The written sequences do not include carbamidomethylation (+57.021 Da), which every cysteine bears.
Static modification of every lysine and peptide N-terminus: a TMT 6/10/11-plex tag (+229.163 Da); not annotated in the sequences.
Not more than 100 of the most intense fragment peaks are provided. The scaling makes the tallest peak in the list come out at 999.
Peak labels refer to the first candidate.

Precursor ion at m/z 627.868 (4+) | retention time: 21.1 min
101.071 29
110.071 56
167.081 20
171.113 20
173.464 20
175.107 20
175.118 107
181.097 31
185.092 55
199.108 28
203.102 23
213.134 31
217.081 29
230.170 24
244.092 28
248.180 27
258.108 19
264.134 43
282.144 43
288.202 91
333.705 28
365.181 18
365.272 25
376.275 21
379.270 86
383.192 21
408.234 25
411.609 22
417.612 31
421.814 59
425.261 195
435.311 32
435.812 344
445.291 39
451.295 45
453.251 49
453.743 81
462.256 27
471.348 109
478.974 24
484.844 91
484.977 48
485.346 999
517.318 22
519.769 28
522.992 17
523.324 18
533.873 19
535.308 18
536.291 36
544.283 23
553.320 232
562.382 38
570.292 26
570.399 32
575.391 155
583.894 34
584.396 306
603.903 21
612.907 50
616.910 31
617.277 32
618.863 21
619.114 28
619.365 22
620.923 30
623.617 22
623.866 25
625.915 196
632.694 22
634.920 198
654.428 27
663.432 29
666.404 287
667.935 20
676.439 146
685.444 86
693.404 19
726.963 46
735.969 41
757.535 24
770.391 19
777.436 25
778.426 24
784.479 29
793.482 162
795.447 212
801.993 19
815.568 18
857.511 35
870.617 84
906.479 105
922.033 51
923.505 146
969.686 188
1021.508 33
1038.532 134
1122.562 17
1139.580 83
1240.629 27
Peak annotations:
175.12  y1 +R
288.20  y2 +L
425.26  y3 +H
213.13  y3²⁺
553.32  y4 +Q
666.40  y5 +L
333.71  y5²⁺
795.45  y6 +E
923.51  y7 +Q
462.26  y7²⁺
1038.53  y8 +D
519.77  y8²⁺
1139.58  y9 +T
570.29  y9²⁺
1240.63  y10 +T
770.39  y13²⁺ +PTT
757.54  b3 +KGL
379.27  b3²⁺
870.62  b4 +L
435.81  b4²⁺
969.69  b5 +V
485.35  b5²⁺
533.87  b6²⁺ +P
584.40  b7²⁺ +T
634.92  b8²⁺ +T
685.44  b9²⁺ +T
735.97  b10²⁺ +T
793.48  b11²⁺ +D
857.51  b12²⁺ +Q
922.03  b13²⁺ +E
408.23  y3-NH3
535.31  y4-H2O
536.29  y4-NH3
777.44  y6-H2O
778.43  y6-NH3
906.48  y7-NH3
453.25  y7-H2O²⁺
453.74  y7-NH3²⁺
1021.51  y8-NH3
1122.56  y9-NH3
575.39  b7-H2O²⁺
625.92  b8-H2O²⁺
676.44  b9-H2O²⁺
726.96  b10-H2O²⁺
784.48  b11-H2O²⁺
623.62  precursor-NH3⁴⁺
171.11  int. GL
175.11  int. TT-CO
181.10  int. PT-H2O
185.09  int. TT-H2O
199.11  int. PT
203.10  int. TT
217.08  int. TD
244.09  int. DQ
258.11  int. QE
617.28  int. PTTTTD
101.07  Q immonium
110.07  H immonium
230.17  cleaved tag
623.87  precursor-NH3⁴⁺ 13C
Peptide call: KGLLVPTTTTDQELQHLR
Confidence: 0.99
Other contenders: n/a
Theoretical neutral mass: 2507.4477 Da
Bond coverage: 15 of 17
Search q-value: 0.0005
Protein match: Eukaryotic translation initiation factor 6 (TIF6, G0S683)
Protein positions: 68-85
Protein's organism: Chaetomium thermophilum
Observed mass: 2507.443 Da

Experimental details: The sample comes from Thermochaetoides thermophila. The sample: strain: CGMCC 3.17990; material: mycelium; medium: CCM medium; time: 3 days growth; temperature: 30, 50 and 55 °C mixed in one TMT set; fraction: 16. Proteolysis: trypsin. Tandem mass spectra were obtained on Q Exactive Plus by means of HCD fragmentation.